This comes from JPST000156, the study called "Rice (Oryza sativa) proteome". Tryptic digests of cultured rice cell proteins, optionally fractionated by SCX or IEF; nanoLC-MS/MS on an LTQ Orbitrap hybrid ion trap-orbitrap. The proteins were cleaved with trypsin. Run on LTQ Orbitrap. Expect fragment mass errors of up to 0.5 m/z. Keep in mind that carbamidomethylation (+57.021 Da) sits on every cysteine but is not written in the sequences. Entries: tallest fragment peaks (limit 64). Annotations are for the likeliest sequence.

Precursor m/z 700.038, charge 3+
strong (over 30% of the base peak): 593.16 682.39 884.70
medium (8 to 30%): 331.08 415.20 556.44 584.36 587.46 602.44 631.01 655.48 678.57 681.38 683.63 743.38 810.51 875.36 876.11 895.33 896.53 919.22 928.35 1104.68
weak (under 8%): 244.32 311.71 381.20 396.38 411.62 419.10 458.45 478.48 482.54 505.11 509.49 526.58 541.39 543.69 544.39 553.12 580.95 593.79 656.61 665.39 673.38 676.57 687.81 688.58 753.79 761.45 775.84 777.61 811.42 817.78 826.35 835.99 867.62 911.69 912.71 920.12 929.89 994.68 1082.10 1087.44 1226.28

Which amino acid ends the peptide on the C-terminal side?
Lysine, K.

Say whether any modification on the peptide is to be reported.
No, none to report.

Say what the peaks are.
331.08 -> y3, 415.20 -> a4, 509.49 -> b9²⁺, 541.39 -> y10²⁺, 556.44 -> b5, 593.16 -> b11-H2O²⁺, 602.44 -> b11²⁺, 631.01 -> b12²⁺, 687.81 -> b13²⁺, 761.45 -> b14²⁺, 875.36 -> b16-H2O²⁺, 884.70 -> b16²⁺, 895.33 -> y8, 919.22 -> b17-H2O²⁺, 928.35 -> b17²⁺, 994.68 -> y9, 1104.68 -> b10

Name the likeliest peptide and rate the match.
RDNGLQGLYSVGNFVFSPK (confidence 99%)

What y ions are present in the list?
y3, y8, y9 and y10.

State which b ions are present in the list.
b5, b9, b10, b11, b12, b13, b14, b16 and b17.

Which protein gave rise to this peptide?
Os05g0531400 protein (Os05g0531400, Q75K53), residues 150 to 168; the same sequence is also encoded elsewhere (other genes: 1).

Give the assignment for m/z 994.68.
What appears at m/z 994.68 is y9, namely the last 9 residues (VGNFVFSPK), charge 1+.